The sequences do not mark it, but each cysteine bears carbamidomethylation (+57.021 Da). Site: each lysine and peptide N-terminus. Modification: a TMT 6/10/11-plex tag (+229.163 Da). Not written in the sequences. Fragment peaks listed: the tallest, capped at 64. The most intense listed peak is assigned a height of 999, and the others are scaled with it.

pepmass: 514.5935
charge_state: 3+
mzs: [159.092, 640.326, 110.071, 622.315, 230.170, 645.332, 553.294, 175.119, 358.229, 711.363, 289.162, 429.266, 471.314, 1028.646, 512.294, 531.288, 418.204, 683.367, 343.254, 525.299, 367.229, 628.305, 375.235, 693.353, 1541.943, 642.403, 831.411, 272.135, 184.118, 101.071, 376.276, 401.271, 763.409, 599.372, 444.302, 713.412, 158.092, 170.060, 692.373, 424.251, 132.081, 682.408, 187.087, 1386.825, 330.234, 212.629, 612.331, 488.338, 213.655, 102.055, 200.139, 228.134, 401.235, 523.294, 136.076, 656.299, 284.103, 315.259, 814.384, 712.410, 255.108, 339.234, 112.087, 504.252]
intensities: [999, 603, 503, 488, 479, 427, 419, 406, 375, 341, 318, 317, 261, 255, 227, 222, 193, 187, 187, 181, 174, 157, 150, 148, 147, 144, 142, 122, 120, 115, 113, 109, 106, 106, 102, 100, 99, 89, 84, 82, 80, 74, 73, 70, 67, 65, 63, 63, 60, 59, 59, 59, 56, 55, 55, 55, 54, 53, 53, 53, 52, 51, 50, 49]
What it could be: {"HGESAWNLENR": "confident"}
Chemical formula: C63[13C]4H101N20[15N]O21; Theoretical neutral mass: 1540.7585 Da; Mass error: +0.1 ppm; Bond coverage: 10 of 10; Protein: Phosphoglycerate mutase 1 (PGAM1, P18669); Protein positions: 11-21; Species: Homo sapiens; Residues the ladder does not order: none
Ion assignments: 175.12 = y1, 289.16 = y2, 418.20 = y3, 531.29 = y4, 645.33 = y5, 831.41 = y6, 367.23 = b1, 184.12 = b1++, 424.25 = b2, 212.63 = b2++, 553.29 = b3, 640.33 = b4, 711.36 = b5, 158.09 = y1-NH3, 272.14 = y2-NH3, 628.31 = y5-NH3, 814.38 = y6-NH3, 622.32 = b4-H2O, 693.35 = b5-H2O, 339.23 = a1, 525.30 = a3, 612.33 = a4, 683.37 = a5, 200.14 = int(NL-CO), 228.13 = int(NL), 102.06 = E immonium, 110.07 = H immonium, 112.09 = R-NH3 immonium, 159.09 = W immonium, 230.17 = intact tag

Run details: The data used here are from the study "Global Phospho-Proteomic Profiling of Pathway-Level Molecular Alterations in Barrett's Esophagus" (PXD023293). The sample was prepared from Homo sapiens. Sample details: material: esophageal biopsy; multiplexed: Barrett's esophagus, paired adjacent normal and non-Barrett's control biopsies. Digestion of the proteins employed trypsin. Mass spectrometer: Q Exactive HF-X. Multiply charged fragments may be listed at their singly charged m/z, since the data were charge-deconvoluted.